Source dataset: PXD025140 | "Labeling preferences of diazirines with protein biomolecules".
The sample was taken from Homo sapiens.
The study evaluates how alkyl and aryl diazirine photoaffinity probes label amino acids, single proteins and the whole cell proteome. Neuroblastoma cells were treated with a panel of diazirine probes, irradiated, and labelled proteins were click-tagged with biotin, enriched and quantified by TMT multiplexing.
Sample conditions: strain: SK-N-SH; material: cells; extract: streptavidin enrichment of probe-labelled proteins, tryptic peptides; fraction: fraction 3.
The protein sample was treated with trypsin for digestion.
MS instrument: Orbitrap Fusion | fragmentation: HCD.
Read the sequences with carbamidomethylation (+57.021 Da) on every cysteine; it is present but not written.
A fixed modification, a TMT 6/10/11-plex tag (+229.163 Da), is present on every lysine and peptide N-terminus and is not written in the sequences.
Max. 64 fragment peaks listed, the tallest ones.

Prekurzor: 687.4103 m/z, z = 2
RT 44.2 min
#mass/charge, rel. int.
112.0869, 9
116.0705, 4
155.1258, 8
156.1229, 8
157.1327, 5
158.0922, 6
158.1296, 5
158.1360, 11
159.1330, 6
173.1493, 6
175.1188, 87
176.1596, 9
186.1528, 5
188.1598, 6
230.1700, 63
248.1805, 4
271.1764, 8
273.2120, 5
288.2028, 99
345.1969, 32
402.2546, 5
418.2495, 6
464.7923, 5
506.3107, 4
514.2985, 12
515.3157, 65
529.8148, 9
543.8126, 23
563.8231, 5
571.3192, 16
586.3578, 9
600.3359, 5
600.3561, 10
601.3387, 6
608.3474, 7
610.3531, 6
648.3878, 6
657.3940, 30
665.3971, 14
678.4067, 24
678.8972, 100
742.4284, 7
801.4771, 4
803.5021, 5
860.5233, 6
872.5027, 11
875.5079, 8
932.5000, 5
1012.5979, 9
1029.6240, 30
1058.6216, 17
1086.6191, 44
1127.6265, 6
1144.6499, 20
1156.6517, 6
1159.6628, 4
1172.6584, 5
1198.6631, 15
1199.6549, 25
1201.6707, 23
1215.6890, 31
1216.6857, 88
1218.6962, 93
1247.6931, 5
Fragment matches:
175.12: y1
288.20: y2
514.30: y4
571.32: y5
464.79: y6(2+)
1029.62: y7
515.32: y7(2+)
345.20: b1
803.50: b3
860.52: b4
1086.62: b6
543.81: b6(2+)
600.36: b7(2+)
158.09: y1-17
271.18: y2-17
1012.60: y7-17
506.31: y7-18(2+)
418.25: a2
1058.62: a6
678.41: parent-18(2+)
678.90: parent-17(2+)
112.09: immonium R-17
230.17: cleaved tag
Top candidate: DTKGPEIR
Conf.: very strong
PTMs: only the fixed ones
Chemical formula: C54[13C]8H106N14[15N]2O18
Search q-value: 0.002
Precursor neutral mass: 1372.806 Da